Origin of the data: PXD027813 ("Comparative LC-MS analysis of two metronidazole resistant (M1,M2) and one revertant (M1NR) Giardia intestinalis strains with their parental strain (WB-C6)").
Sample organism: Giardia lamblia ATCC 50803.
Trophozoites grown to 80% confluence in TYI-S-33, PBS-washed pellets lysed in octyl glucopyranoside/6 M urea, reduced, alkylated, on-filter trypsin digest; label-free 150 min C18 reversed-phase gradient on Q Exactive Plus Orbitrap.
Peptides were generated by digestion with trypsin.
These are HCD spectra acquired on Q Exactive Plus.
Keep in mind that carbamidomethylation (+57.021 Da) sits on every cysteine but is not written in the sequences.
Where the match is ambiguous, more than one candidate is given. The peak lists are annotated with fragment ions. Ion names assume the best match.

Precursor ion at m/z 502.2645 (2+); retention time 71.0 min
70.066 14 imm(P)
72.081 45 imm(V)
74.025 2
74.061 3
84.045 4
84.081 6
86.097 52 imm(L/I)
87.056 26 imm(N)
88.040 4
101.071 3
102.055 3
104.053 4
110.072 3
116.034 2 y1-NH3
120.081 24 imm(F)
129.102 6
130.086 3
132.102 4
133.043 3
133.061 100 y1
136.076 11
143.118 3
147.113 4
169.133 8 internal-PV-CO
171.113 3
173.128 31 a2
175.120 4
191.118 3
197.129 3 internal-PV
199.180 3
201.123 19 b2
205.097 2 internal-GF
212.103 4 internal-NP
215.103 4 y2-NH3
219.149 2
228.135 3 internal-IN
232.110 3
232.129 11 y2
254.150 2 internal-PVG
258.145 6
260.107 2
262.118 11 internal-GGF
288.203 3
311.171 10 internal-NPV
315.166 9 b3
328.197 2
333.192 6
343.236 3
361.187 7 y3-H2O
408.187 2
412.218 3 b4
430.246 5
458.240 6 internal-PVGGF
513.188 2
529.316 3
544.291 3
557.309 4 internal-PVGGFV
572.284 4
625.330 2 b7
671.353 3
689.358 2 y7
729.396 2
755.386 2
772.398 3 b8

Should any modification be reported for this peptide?
None.

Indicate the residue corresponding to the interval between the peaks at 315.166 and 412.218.
Here the gap is 97.052, a match for proline (P) with its residue mass of 97.053.

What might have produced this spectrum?
SINPVGGFVN [0.99]

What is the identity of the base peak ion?
The peak at m/z 133.061 is the ion y1, which here means the last residue (N), charge 1+.

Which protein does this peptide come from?
Ribosomal protein L3 (GL50803_0016525, A8BRZ3, Giardia intestinalis), residues 304 to 313.

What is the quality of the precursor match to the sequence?
The calculated m/z is 502.2640, so the error is +1.0 ppm.

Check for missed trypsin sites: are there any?
Missed sites: 0.